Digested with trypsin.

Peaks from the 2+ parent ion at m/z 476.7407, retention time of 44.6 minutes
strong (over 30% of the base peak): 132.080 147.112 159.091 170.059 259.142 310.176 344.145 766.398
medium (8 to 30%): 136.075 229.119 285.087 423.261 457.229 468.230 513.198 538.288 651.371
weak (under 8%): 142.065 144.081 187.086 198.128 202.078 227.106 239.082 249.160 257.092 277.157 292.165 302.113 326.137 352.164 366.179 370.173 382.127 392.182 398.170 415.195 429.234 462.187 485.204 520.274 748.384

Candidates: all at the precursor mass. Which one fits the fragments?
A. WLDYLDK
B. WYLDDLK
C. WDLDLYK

Answer: C

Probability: 0.99
Matched peaks: {"y1": 147.112, "y2": 310.176, "y3": 423.261, "y4": 538.288, "y5": 651.371, "y6": 766.398, "b2": 302.113, "b3": 415.195, "y2-H2O": 292.165, "y4-H2O": 520.274, "y6-H2O": 748.384, "p-NH3 2+": 468.230, "int(DL)": 229.119, "int(LY-CO)": 249.160, "int(LY)": 277.157, "int(DLD)": 344.145, "int(DLY)": 392.182, "int(DLDL)": 457.229, "immonium Y": 136.075, "immonium W": 159.091}